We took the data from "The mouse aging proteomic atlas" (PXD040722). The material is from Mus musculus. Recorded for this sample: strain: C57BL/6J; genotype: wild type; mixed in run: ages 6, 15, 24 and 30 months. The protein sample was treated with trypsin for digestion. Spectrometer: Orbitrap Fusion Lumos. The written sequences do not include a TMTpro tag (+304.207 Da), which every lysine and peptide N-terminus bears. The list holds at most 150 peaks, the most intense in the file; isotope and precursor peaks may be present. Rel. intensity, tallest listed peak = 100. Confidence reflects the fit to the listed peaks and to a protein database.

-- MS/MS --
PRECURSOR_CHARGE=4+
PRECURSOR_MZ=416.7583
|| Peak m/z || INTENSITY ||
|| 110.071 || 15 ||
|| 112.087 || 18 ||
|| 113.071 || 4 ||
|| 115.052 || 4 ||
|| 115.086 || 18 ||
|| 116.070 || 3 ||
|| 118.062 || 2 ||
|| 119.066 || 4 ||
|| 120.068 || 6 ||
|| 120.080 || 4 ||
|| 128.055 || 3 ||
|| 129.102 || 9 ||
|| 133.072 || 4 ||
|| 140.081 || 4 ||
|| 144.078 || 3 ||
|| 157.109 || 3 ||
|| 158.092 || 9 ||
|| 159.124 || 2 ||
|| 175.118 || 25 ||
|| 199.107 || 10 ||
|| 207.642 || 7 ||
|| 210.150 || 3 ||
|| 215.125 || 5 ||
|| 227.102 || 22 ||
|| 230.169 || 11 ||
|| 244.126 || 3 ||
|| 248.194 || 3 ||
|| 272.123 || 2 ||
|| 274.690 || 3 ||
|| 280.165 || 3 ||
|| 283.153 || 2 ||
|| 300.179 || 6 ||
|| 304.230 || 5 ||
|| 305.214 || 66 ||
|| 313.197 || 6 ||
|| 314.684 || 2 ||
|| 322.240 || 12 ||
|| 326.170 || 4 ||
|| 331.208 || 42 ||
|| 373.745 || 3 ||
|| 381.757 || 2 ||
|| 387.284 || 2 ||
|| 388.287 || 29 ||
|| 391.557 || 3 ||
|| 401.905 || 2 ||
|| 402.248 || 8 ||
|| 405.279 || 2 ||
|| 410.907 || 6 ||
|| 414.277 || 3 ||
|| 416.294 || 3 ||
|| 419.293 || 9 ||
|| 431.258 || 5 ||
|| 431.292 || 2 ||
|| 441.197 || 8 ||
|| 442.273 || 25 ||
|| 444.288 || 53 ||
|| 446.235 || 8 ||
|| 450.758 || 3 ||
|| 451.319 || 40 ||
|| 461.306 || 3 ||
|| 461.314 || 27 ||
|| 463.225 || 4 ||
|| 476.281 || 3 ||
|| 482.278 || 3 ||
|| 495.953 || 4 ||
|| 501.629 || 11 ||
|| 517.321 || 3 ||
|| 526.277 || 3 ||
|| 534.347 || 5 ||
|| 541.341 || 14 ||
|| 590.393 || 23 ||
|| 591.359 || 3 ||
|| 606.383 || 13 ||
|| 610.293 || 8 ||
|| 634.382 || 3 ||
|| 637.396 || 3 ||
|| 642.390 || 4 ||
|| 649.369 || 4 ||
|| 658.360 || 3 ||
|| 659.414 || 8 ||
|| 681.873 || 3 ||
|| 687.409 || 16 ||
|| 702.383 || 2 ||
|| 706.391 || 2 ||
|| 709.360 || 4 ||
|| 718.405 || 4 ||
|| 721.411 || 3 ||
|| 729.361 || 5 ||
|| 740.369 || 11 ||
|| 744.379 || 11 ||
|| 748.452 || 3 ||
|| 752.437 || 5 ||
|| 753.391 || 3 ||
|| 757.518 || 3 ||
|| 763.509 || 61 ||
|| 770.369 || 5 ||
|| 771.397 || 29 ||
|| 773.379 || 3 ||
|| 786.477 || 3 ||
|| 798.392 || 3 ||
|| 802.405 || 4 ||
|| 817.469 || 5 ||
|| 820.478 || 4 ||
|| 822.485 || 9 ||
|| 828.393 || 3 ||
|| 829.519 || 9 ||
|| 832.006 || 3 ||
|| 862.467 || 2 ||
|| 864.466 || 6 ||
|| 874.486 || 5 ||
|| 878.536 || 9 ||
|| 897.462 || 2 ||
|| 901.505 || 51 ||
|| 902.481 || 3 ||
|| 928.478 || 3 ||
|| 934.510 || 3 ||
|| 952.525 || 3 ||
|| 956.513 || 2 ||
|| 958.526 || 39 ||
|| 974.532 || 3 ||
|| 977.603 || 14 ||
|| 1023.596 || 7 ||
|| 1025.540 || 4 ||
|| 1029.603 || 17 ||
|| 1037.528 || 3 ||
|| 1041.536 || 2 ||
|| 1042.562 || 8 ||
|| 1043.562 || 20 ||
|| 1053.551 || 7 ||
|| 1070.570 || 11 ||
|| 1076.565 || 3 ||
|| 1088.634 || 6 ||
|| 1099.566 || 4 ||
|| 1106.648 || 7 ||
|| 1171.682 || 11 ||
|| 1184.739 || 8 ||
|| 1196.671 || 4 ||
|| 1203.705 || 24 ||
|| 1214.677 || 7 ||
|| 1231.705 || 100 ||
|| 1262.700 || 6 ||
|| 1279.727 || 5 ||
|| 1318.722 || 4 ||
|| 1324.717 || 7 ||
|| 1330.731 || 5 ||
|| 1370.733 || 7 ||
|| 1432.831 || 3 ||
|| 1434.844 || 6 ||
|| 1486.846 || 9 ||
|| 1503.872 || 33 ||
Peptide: RPEVDGVRK
Estimated confidence: 99%
Close rivals: none in contention
Formula: C60[13C]14H128N18[15N]4O20
Calculated monoisotopic mass: 1663.0026 Da
Error: +0.9 ppm
Protein match: Putative hydrolase DDAH2 (Ddah2, Q99LD8)
Residues: 97-105
Precursor neutral mass: 1663.004 Da
Order not fixed by the main ion series: V7-R8
Ion assignments: 112.087 = imm. R-NH3 | 272.123 = VDG internal | 305.214 = intact tag | 313.197 = GVR internal | 326.170 = PEV internal | 373.745 = y4-NH3 2+ | 401.905 = y8 3+ | 431.258 = y5-NH3 2+ | 441.197 = PEVD internal | 451.319 = y1 | 461.314 = b1 | 541.341 = b2-NH3 | 590.393 = y2-NH3 | 659.414 = a3 | 687.409 = b3 | 763.509 = y4 | 786.477 = b4 | 878.536 = y5 | 901.505 = b5 | 958.526 = b6 | 977.603 = y6 | 1088.634 = y7-H2O | 1106.648 = y7 | 1196.671 = b8-NH3 | 1203.705 = y8